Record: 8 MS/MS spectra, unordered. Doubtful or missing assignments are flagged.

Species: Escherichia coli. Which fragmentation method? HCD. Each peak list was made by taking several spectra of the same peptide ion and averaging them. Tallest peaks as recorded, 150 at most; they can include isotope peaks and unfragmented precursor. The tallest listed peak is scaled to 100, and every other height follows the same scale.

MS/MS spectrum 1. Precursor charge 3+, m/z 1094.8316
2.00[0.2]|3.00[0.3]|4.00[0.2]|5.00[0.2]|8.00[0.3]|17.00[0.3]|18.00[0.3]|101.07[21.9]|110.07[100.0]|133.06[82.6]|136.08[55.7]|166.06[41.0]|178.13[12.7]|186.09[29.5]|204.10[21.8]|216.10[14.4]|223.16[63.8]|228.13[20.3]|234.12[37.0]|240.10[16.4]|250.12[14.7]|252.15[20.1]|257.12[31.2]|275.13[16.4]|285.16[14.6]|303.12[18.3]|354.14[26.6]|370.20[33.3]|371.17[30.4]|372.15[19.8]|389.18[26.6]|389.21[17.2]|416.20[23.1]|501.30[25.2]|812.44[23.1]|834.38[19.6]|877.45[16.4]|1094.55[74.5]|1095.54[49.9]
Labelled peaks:
  101.07 immonium Q
  110.07 immonium H
  133.06 y1
  136.08 immonium Y
  186.09 y2-H2O
  204.10 y2
  216.10 TN internal
  223.16 a2
  228.13 VQ internal
  257.12 QGA internal
  275.13 HH internal
  285.16 VQG internal
  370.20 b3-H2O
  371.17 y4-H2O
  372.15 y4-NH3
  389.18 y4
  501.30 b4
  812.44 b7-CH4SO
Candidates: {"LHHIM[Oxidation]LDIHHAC[Carbamidomethyl]VEHGGEGEQTNYVQGAN": 0.60, "something unlisted": 0.40}

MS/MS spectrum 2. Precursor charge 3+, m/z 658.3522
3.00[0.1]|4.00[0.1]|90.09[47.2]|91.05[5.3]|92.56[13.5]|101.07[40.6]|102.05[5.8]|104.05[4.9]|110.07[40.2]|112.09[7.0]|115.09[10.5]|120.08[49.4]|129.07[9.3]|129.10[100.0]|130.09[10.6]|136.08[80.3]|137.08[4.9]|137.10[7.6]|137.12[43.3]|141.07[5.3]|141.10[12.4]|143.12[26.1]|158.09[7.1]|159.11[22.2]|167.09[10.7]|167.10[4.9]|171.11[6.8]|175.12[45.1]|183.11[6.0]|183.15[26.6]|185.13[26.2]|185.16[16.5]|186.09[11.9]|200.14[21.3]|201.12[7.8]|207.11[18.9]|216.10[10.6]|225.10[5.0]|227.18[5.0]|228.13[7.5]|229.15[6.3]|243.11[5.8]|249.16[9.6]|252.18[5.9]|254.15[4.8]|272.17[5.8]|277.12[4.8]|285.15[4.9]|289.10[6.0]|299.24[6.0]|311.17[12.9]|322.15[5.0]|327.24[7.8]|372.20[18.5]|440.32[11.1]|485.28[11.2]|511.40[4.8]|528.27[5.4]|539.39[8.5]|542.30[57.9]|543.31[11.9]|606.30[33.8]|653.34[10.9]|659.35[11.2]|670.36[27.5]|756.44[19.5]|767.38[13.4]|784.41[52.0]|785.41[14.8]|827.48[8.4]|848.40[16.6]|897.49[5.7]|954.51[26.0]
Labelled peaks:
  101.07 immonium Q
  104.05 immonium M
  112.09 immonium R-NH3
  158.09 y1-NH3
  175.12 y1
  299.24 a3
  322.15 y2
  327.24 b3
  372.20 y3-CH4SO
  440.32 b4
  485.28 y4-CH4SO
  511.40 a5
  539.39 b5
  542.30 y5-CH4SO
  543.31 y5-CH4SO 13C
  606.30 y5
  670.36 y6-CH4SO
  756.44 b8
  784.41 y7-CH4SO
  785.41 y7-CH4SO 13C
  827.48 b9
  848.40 y7
  897.49 y8-CH4SO
  954.51 y9-CH4SO
Candidates: {"KVVIVGCGAQGLNQGLNM[Oxidation]R": 0.99}
PTMs: oxidation on M18
Matched intensity: 36%
Bond coverage: 9 of 18
Species: Escherichia coli
Residues whose order the peaks leave open: K1-V3, G6-G8, Q10-L12, N13-Q14, G15-N17

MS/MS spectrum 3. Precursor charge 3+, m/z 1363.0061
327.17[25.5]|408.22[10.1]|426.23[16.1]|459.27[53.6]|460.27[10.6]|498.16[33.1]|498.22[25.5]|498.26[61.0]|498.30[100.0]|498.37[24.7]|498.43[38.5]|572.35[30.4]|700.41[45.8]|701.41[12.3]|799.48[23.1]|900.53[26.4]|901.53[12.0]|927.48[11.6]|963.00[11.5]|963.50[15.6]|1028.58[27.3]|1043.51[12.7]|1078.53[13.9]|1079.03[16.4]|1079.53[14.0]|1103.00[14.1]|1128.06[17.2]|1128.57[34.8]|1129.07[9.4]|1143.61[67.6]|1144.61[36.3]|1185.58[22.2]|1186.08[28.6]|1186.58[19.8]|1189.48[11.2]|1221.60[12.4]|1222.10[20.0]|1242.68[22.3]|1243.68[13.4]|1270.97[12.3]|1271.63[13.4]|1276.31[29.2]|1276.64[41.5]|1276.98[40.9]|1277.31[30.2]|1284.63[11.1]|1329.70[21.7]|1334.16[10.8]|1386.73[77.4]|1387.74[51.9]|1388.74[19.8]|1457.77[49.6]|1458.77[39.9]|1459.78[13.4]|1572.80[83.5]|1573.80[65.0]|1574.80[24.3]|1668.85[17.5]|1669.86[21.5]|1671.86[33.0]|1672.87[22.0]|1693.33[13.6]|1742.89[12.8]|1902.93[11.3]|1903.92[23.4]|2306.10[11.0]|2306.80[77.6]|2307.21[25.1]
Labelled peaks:
  459.27 y4
  460.27 y4 13C
  572.35 y5
  700.41 y6
  701.41 y6 13C
  799.48 y7
  900.53 y8
  901.53 y8 13C
  1028.58 y9
  1143.61 y10
  1144.61 y10 13C
  1242.68 y11
  1243.68 y11 13C
  1329.70 y12
  1386.73 y13
  1387.74 y13 13C
  1388.74 y13 13C2
  1457.77 y14
  1458.77 y14 13C
  1459.78 y14 13C2
  1572.80 y15
  1573.80 y15 13C
  1574.80 y15 13C2
  1671.86 y16
  1672.87 y16 13C
  1693.33 y33++
  1742.89 y17
  1902.93 y18
  1903.92 y18 13C
Candidates: {"LADTTTVN[Deamidated]GGTVHFKGEVVN[Deamidated]AAC[Carbamidomethyl]AVDAGSVDQTVQLGQVR": 0.90}
PTMs: deamidation on N8, deamidation on N20 and carbamidomethylation on C23
Matched intensity: 50%
Bond coverage: 16 of 39
Residues whose order the peaks leave open: L1-V7, N8-A22, G37-R40

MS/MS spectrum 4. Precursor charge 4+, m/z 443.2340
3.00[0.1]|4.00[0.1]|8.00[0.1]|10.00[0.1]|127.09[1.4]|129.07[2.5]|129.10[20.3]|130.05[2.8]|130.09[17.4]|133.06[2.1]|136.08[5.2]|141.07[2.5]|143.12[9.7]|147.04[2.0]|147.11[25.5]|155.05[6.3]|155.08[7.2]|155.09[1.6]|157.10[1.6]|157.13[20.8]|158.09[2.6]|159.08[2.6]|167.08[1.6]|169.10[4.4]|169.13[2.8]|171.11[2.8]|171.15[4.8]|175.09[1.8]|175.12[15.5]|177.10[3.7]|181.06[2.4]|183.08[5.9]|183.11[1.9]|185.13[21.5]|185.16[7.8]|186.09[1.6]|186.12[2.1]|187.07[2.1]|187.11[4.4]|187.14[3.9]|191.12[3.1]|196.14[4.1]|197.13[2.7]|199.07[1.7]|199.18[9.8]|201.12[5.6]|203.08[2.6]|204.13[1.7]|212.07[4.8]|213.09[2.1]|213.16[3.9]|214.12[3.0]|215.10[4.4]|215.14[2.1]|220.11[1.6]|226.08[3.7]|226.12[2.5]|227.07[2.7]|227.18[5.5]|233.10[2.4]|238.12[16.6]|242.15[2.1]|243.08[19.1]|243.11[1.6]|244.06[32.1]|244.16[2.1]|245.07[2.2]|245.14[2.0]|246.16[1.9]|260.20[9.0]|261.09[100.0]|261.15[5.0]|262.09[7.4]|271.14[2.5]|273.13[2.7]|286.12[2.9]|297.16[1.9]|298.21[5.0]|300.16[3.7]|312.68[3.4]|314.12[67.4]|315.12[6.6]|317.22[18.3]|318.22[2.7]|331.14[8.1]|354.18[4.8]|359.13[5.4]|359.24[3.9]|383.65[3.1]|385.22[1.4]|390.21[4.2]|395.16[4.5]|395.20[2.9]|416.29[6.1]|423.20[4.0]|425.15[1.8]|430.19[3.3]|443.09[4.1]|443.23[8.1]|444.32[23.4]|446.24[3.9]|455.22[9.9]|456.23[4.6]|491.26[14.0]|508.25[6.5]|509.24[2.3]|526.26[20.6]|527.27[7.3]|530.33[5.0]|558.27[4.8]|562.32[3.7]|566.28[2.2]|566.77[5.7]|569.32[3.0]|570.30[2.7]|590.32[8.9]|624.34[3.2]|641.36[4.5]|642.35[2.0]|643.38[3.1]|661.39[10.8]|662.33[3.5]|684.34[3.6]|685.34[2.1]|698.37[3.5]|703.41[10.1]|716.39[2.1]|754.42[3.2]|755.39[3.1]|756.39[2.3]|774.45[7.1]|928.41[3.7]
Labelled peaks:
  129.10 y1-H2O
  130.09 y1-NH3
  147.11 y1
  157.13 a2
  185.13 b2
  260.20 y2
  300.16 b3
  317.22 y3
  318.22 y3 13C
  416.29 y4
  443.23 p++++
  530.33 y5
  641.36 y6-NH3
  642.35 y6-NH3 13C
  754.42 b7
Candidates: {"LADLRGQNEDQNVGIK": 0.99}
PTMs: none
Matched intensity: 19%
Bond coverage: 8 of 15
Species: Escherichia coli
Residues whose order the peaks leave open: L1-A2, L4-Q7, N8-Q11

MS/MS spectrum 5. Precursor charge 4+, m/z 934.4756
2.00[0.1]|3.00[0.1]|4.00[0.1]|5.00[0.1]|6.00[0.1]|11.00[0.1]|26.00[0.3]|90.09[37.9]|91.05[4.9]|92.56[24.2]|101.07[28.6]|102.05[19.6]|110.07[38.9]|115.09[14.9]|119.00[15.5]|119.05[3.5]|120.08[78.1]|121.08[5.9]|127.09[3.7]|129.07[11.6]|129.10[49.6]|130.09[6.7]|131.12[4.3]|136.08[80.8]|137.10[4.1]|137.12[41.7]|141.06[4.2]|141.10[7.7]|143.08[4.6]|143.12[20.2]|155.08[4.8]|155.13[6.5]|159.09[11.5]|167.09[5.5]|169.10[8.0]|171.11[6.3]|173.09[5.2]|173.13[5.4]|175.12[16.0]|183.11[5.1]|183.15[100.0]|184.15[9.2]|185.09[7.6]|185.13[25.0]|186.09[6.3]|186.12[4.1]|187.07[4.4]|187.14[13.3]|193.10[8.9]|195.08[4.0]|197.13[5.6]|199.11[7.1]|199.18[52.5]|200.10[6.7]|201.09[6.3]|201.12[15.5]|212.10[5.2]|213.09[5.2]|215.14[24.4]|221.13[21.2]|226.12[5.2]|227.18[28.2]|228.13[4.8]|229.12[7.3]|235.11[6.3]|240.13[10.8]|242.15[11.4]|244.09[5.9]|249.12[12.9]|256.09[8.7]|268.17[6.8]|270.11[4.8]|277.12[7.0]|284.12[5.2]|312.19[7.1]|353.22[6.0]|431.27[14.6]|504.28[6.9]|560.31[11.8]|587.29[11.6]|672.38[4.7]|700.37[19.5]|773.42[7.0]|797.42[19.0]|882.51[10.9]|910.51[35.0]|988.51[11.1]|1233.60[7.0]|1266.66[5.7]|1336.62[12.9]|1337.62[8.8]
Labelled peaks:
  101.07 immonium Q
  102.05 immonium E
  120.08 immonium F
  121.08 immonium F 13C
  129.10 y1-H2O
  130.09 y1-NH3
  199.18 a2
  227.18 b2
  431.27 y3
  560.31 y4
  773.42 y6
  988.51 y8
  1233.60 y11
  1336.62 y12
  1337.62 y12 13C
Candidates: {"LIPITSQNRIPLLQN[Deamidated]GTFDFECGSTTNNVERQK": 0.50, "LIPITSQN[Deamidated]RIPLLQNGTFDFECGSTTNNVERQK": 0.10, "something unlisted": 0.40}
The doubt is over which residue is modified.

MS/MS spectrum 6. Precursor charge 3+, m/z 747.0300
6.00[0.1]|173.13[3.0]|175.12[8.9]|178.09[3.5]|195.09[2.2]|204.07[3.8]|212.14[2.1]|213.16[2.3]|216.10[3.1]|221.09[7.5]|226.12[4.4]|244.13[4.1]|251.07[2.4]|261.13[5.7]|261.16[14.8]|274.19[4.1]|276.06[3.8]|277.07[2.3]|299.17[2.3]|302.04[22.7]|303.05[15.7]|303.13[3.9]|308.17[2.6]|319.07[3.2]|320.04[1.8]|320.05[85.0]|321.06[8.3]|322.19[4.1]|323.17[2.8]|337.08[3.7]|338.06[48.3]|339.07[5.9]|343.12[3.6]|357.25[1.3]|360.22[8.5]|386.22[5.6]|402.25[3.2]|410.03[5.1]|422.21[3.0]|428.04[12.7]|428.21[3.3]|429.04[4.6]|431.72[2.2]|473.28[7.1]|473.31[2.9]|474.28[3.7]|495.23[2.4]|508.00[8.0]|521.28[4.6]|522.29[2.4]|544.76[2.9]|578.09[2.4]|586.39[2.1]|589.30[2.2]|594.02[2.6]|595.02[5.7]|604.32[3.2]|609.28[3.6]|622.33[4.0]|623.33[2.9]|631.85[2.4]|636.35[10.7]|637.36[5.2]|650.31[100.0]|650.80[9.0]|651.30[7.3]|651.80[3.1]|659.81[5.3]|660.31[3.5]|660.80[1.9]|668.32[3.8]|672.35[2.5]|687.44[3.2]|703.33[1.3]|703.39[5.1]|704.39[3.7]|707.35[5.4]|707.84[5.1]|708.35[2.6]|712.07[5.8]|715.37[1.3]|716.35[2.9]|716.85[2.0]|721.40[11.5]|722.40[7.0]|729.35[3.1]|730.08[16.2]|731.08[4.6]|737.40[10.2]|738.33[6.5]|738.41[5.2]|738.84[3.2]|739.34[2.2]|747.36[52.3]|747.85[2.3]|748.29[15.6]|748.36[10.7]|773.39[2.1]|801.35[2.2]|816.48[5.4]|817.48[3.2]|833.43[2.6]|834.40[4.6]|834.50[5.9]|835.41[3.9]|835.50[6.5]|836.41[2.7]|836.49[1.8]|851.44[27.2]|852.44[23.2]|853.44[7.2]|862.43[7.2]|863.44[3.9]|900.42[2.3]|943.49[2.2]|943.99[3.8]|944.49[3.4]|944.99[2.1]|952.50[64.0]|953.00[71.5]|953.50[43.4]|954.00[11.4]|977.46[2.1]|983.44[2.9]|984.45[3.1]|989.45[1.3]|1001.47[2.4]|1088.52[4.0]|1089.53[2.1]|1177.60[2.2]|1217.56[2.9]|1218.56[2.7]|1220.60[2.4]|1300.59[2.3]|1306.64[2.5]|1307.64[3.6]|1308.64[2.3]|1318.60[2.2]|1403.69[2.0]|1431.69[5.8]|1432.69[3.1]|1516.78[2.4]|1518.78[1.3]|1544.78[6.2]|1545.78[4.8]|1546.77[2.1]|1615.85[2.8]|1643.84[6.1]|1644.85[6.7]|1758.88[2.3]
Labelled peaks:
  175.12 y1
  274.19 y2
  308.17 b3
  402.25 y3
  422.21 b4
  521.28 b5
  522.29 b5 13C
  604.32 b6-H2O
  609.28 b11++
  622.33 b6
  623.33 b6 13C
  636.35 y5
  637.36 y5 13C
  703.39 b7-H2O
  704.39 b7-H2O 13C
  721.40 b7
  722.40 b7 13C
  737.40 y6
  738.41 y6 13C
  983.44 b18++
  1217.56 b11
  1218.56 b11 13C
  1220.60 y11-H3PO4
Candidates: {"LGHNVTVISES[Phospho]GIN[Deamidated]TYAQVR": 0.55, "LGHNVTVIS[Phospho]ESGIN[Deamidated]TYAQVR": 0.45}
The doubt is over which residue is modified.
Species: Escherichia coli

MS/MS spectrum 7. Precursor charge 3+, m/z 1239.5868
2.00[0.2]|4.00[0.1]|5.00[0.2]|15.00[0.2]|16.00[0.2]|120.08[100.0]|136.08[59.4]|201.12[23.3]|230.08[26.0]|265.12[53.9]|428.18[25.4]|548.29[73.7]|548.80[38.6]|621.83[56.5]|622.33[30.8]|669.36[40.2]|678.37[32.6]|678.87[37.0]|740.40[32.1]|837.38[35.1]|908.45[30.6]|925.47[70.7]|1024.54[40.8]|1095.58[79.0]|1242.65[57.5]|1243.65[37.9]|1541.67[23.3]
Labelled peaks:
  120.08 immonium F
  136.08 immonium Y
  201.12 y2-CH4SO
  230.08 N[Deamidated]GG internal
  265.12 y2
  428.18 y3
  669.36 b7
  740.40 b8
  908.45 b10-NH3
  925.47 b10
  1024.54 b11
  1095.58 b12
  1242.65 b13
  1243.65 b13 13C
  1541.67 y14
Candidates: {"LGGAQEIANAVAFLASDEAAYITGETLHVN[Deamidated]GGM[Oxidation]YM[Oxidation]V": 0.90}
PTMs: deamidation on N30, oxidation on M33 and oxidation on M35
Matched intensity: 70%
Bond coverage: 9 of 35
Species: Escherichia coli
Residues whose order the peaks leave open: L1-I7, N9-A10, L14-I22, T23-M33, M35-V36

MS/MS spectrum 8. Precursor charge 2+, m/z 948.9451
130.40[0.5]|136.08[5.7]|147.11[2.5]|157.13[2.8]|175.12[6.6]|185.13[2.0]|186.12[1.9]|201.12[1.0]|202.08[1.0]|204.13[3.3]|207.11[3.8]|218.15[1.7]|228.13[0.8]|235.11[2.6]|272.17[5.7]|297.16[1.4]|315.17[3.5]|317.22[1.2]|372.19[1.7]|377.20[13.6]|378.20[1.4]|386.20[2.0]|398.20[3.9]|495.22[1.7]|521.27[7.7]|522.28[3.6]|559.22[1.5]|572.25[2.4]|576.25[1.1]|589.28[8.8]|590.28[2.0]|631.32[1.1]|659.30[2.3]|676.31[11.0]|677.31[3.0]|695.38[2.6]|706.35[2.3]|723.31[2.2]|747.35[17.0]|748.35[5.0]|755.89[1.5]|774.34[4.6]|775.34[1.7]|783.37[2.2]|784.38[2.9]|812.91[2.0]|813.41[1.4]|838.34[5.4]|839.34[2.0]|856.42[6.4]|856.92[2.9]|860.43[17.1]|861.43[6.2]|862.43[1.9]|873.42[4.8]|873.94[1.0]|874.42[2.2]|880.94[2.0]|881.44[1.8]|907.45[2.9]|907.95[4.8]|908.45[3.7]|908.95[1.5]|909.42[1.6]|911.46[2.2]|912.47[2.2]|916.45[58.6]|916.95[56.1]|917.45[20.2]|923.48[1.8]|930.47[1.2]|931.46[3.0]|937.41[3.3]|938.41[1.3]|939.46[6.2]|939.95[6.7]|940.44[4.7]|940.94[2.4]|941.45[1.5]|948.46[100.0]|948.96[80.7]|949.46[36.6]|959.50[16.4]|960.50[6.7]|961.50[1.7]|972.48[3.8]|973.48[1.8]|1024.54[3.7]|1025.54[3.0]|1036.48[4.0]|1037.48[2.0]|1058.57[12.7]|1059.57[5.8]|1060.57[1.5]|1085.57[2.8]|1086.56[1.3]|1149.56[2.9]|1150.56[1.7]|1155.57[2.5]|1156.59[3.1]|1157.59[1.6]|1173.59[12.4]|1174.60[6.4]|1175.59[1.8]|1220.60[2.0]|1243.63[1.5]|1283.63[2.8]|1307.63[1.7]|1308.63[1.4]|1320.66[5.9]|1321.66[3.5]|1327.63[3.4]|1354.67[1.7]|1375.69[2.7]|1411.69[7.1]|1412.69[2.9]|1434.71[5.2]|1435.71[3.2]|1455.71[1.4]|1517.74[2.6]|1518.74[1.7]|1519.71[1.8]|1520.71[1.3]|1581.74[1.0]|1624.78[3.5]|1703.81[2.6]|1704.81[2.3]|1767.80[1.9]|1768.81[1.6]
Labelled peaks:
  157.13 IA-CO internal
  175.12 y1
  185.13 IA internal
  186.12 b2
  297.16 b3-H2O
  315.17 b3
  377.20 y3
  378.20 y3 13C
  398.20 b4-CH4SO
  521.27 y10-NH3++
  559.22 b5-H2O
  572.25 y5-NH3
  589.28 y5
  590.28 y5 13C
  676.31 y6
  677.31 y6 13C
  747.35 y7
  748.35 y7 13C
  860.43 y8
  861.43 y8 13C
  862.43 y8 13C2
  916.95 p-CH4SO++
  917.45 p-CH4SO++ 13C
  948.96 p++
  949.46 p++ 13C
  959.50 y9
  960.50 y9 13C
  961.50 y9 13C2
  1058.57 y10
  1059.57 y10 13C
  1060.57 y10 13C2
  1155.57 y11-H2O
  1156.59 y11-H2O 13C
  1157.59 b11-CH4SO
  1173.59 y11
  1174.60 y11 13C
  1175.59 y11 13C2
  1320.66 y12
  1321.66 y12 13C
  1518.74 y14-CH4SO
  1704.81 y16-CH4SO
Candidates: {"KGEM[Oxidation]N[Deamidated]FDVVIASPDAMR": 0.99}
PTMs: oxidation on M4 and deamidation on N5
Matched intensity: 51%
Bond coverage: 12 of 16
Species: Escherichia coli
Residues whose order the peaks leave open: K1-G2, M4-N5, P13-D14, A15-M16